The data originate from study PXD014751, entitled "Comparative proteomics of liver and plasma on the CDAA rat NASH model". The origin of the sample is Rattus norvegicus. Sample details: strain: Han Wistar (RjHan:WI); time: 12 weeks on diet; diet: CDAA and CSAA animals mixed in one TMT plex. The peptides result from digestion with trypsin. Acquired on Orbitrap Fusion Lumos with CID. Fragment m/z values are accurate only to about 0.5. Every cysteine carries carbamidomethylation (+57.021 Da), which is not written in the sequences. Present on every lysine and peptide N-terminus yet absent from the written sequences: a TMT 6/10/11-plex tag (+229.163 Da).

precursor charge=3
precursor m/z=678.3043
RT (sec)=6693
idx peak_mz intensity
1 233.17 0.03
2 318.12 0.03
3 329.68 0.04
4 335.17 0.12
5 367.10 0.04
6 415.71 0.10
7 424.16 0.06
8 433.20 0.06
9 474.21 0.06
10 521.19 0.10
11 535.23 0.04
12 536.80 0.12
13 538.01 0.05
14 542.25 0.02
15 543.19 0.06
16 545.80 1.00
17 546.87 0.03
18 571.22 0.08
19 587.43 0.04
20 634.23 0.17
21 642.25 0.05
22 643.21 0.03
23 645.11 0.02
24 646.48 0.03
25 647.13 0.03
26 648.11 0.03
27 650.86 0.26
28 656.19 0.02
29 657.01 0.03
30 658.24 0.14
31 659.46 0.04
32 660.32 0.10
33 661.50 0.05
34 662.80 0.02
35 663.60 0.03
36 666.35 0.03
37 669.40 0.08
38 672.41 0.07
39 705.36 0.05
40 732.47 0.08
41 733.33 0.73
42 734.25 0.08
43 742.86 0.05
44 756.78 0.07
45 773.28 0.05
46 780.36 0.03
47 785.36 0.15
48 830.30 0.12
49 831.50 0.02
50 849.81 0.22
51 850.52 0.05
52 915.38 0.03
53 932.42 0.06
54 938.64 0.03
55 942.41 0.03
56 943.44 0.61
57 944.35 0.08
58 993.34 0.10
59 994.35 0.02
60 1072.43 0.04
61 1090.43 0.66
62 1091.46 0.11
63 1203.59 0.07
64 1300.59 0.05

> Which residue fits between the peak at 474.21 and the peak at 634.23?
The observed gap, 160.02, agrees with the residue mass of cysteine (C) with carbamidomethylation, 160.03.

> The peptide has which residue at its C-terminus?
That is arginine (R).

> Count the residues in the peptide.
Number of residues: 15.

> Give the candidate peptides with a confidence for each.
* EDCVPLPYGDHGECR	very strong, 99%

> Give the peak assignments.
[(335.17, "y_2"), (521.19, "y_4"), (658.24, "y_5"), (329.68, "y_5^2+"), (773.28, "y_6"), (415.71, "y_7^2+"), (993.34, "y_8"), (1090.43, "y_9"), (545.80, "y_9^2+"), (1300.59, "y_11"), (650.86, "y_11^2+"), (780.36, "y_13^2+"), (474.21, "b_2"), (634.23, "b_3"), (733.33, "b_4"), (943.44, "b_6"), (756.78, "b_11^2+"), (785.36, "b_12^2+"), (849.81, "b_13^2+"), (318.12, "y_2-NH3"), (1072.43, "y_9-H2O"), (536.80, "y_9-H2O^2+"), (705.36, "a_4"), (830.30, "y_7 or b_5"), (734.25, "b_4 isotope"), (944.35, "b_6 isotope"), (994.35, "y_8 isotope"), (1091.46, "y_9 isotope")]

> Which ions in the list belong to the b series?
b2, b3, b4, b6, b11, b12 and b13.

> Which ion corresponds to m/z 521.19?
The signal at m/z 521.19 is annotated y_4: the last 4 residues (GECR), charge 1+.

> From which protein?
T-kininogen 2 (P08932), residues 215 to 229; the same sequence is also encoded elsewhere (other genes: 1).

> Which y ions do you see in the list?
y2, y4, y5, y6, y7, y8, y9, y11 and y13.